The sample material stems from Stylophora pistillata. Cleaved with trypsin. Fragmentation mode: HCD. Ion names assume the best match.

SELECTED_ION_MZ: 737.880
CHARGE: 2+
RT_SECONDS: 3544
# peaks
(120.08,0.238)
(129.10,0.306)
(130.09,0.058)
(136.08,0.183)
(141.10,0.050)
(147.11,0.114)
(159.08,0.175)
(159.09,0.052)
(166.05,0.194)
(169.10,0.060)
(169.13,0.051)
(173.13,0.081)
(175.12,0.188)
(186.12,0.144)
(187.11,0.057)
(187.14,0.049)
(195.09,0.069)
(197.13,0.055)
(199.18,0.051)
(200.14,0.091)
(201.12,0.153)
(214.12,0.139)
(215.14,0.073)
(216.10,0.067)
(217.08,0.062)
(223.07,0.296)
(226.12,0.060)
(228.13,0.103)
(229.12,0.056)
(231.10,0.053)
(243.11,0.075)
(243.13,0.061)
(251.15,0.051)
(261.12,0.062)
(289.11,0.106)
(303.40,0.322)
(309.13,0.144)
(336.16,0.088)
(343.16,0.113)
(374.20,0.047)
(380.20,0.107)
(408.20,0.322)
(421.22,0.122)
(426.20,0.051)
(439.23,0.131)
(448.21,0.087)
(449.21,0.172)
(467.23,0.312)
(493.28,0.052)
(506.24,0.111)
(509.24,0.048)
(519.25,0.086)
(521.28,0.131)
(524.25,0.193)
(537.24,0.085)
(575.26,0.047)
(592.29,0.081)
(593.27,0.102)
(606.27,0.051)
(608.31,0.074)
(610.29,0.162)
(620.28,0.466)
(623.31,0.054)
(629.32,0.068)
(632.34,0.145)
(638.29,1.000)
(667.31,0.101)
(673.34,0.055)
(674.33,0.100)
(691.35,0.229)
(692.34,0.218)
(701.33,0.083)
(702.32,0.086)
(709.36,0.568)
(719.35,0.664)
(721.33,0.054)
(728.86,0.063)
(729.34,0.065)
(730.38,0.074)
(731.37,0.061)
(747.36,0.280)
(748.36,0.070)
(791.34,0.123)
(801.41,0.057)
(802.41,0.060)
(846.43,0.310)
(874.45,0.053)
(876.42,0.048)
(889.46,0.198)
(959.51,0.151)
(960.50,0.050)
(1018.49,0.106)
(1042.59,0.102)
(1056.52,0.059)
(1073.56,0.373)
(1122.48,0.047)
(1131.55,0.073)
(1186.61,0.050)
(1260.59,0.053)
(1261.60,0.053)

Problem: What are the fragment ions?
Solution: 175.12 y(1), 261.12 a(3), 289.11 b(3), 448.21 y(4), 519.25 y(5), 629.32 b(6), 632.34 y(6), 728.86 precursor-H2O++, 729.34 y(7)-H2O, 747.36 y(7), 846.43 y(8), 959.51 y(9), 1056.52 y(10)-NH3, 1073.56 y(10)

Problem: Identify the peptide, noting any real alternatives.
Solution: SSNINLVDLAGSER 99%

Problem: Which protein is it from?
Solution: Kinesin-like protein 6 (Kif28p, A0A2B4RKA6), residues 235 to 248.

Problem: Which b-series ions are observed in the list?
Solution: b3 and b6.